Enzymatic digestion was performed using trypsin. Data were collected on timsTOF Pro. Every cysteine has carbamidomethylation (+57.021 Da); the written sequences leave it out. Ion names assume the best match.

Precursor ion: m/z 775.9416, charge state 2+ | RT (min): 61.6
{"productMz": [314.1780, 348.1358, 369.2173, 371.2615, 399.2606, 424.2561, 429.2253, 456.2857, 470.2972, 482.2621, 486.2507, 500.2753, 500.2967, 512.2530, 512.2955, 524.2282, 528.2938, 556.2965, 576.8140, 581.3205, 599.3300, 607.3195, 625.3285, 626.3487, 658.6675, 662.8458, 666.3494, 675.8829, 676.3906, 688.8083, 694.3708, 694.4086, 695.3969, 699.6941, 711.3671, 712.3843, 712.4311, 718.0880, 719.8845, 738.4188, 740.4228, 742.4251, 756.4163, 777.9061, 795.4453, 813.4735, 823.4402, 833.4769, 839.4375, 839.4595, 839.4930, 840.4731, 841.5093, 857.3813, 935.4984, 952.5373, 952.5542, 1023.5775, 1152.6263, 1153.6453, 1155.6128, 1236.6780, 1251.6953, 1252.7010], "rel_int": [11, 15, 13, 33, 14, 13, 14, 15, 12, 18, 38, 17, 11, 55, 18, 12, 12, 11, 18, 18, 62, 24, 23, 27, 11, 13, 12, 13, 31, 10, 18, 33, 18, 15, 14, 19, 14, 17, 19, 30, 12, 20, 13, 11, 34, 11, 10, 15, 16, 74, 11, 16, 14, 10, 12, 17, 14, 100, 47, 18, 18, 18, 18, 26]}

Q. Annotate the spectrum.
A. 371.2615 is a4, 399.2606 is b4, 512.2530 is y4, 512.2955 is y9^2, 528.2938 is b5, 576.8140 is y10^2, 581.3205 is b6-18, 599.3300 is b6, 625.3285 is y5, 626.3487 is y11^2, 675.8829 is y12^2, 694.3708 is b13-17^2, 694.4086 is b7-18, 712.4311 is b7, 738.4188 is y6, 795.4453 is b8-18, 813.4735 is b8, 839.4595 is y7, 952.5542 is y8, 1023.5775 is y9, 1152.6263 is y10, 1251.6953 is y11, 1252.7010 is y11 13C

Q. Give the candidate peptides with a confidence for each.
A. ISVVEALTLLNNHK - 0.99

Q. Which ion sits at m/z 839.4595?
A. m/z 839.4595 corresponds to y7, i.e. the last 7 residues (TLLNNHK), charge 1+.

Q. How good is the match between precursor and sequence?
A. The m/z calculates to 775.9487, so the error is -9.1 ppm.